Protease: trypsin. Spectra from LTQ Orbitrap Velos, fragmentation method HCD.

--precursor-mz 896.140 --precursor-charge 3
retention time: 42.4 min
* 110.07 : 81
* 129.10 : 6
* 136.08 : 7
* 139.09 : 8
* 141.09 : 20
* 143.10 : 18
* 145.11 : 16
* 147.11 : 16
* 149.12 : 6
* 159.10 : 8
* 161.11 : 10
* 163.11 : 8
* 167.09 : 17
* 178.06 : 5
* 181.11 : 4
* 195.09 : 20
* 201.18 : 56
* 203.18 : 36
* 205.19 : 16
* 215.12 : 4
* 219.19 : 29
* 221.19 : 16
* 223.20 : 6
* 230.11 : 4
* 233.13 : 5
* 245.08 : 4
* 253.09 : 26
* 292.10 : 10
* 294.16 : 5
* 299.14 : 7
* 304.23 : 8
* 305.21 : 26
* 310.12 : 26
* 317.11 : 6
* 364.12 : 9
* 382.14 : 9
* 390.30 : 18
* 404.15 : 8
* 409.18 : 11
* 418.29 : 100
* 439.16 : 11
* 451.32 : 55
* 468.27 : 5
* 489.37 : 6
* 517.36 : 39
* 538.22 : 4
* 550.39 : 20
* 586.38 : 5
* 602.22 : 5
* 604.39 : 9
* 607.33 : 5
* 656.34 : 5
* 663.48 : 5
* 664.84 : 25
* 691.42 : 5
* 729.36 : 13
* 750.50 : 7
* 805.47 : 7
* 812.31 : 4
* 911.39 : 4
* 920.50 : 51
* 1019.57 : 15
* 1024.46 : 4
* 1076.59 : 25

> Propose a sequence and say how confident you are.
[iTRAQ8plex]-IVSSNDVGHDEYSTQSLVK[iTRAQ8plex]
Conf.: 99%

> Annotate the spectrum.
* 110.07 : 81 [imm. H]
* 129.10 : 6 [none]
* 136.08 : 7 [imm. Y]
* 139.09 : 8 [none]
* 141.09 : 20 [none]
* 143.10 : 18 [none]
* 145.11 : 16 [none]
* 147.11 : 16 [none]
* 149.12 : 6 [none]
* 159.10 : 8 [none]
* 161.11 : 10 [none]
* 163.11 : 8 [none]
* 167.09 : 17 [int. GH-CO]
* 178.06 : 5 [none]
* 181.11 : 4 [none]
* 195.09 : 20 [int. GH]
* 201.18 : 56 [none]
* 203.18 : 36 [none]
* 205.19 : 16 [none]
* 215.12 : 4 [none]
* 219.19 : 29 [none]
* 221.19 : 16 [none]
* 223.20 : 6 [none]
* 230.11 : 4 [int. TQ]
* 233.13 : 5 [none]
* 245.08 : 4 [int. DE]
* 253.09 : 26 [int. HD]
* 292.10 : 10 [none]
* 294.16 : 5 [int. VGH]
* 299.14 : 7 [none]
* 304.23 : 8 [none]
* 305.21 : 26 [tag ion]
* 310.12 : 26 [int. GHD]
* 317.11 : 6 [int. SND]
* 364.12 : 9 [int. HDE-H2O]
* 382.14 : 9 [int. HDE]
* 390.30 : 18 [a1+]
* 404.15 : 8 [none]
* 409.18 : 11 [int. DVGH]
* 418.29 : 100 [b1+]
* 439.16 : 11 [int. GHDE]
* 451.32 : 55 [y1+]
* 468.27 : 5 [none]
* 489.37 : 6 [a2+]
* 517.36 : 39 [b2+]
* 538.22 : 4 [none]
* 550.39 : 20 [y2+]
* 586.38 : 5 [b3-H2O+]
* 602.22 : 5 [none]
* 604.39 : 9 [b3+]
* 607.33 : 5 [b9++]
* 656.34 : 5 [b10-NH3++]
* 663.48 : 5 [y3+]
* 664.84 : 25 [b10++]
* 691.42 : 5 [b4+]
* 729.36 : 13 [b11++]
* 750.50 : 7 [y4+]
* 805.47 : 7 [b5+]
* 812.31 : 4 [none]
* 911.39 : 4 [none]
* 920.50 : 51 [b6+]
* 1019.57 : 15 [b7+]
* 1024.46 : 4 [none]
* 1076.59 : 25 [b8+]